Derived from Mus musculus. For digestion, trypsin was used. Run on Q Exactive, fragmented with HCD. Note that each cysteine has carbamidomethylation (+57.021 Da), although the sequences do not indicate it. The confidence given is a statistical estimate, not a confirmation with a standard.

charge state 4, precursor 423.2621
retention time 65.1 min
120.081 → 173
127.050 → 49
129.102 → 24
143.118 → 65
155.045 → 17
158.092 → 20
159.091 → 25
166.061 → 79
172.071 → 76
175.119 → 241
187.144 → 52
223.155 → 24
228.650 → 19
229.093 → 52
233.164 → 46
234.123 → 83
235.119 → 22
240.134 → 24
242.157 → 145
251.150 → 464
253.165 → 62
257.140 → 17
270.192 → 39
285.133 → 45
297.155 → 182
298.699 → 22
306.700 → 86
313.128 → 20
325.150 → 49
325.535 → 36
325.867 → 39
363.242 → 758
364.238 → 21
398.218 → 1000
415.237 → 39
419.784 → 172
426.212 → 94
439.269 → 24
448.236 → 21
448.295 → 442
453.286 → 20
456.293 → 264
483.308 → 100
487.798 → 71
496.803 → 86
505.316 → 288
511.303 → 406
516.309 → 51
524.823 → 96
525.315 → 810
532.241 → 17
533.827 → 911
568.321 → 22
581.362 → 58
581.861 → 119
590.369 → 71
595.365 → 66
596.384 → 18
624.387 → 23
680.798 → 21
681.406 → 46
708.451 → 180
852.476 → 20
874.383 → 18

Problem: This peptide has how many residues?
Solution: Residues: 15.

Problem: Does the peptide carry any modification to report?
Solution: No reportable modification.

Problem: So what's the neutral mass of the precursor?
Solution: In daltons, 1689.019, from (m/z − 1.00728) × 4.

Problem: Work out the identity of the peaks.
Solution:
y1+	175.119
y4+	456.293
y4++	228.650
y5++	306.700
y6++	363.242
y7++	419.784
y8++	448.295
y9++	505.316
y10++	533.827
y11++	590.369
b2+	251.150
b3+	398.218
b4+	511.303
b5+	624.387
b6+	681.406
b8+	852.476
y1-NH3+	158.092
y2-H2O+	270.192
y4-NH3+	439.269
y5-NH3+	595.365
y6-NH3+	708.451
y9-NH3++	496.803
y10-NH3++	525.315
y11-NH3++	581.861
a2+	223.155
a4+	483.308
internal GN	172.071
internal GNG	229.093
internal HF-CO	257.140
internal HF	285.133
immonium F	120.081

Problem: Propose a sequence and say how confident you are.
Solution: LHFIIGNGILRPALR [0.99]

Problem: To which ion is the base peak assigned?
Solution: You are looking at b3+ at m/z 398.218, which corresponds to the first 3 residues (LHF), charge 1+.

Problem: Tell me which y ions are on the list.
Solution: y1, y4, y5, y6, y7, y8, y9, y10 and y11.

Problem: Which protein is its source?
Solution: Unconventional myosin-VIIa (Myo7a, P97479), residues 1154 to 1168.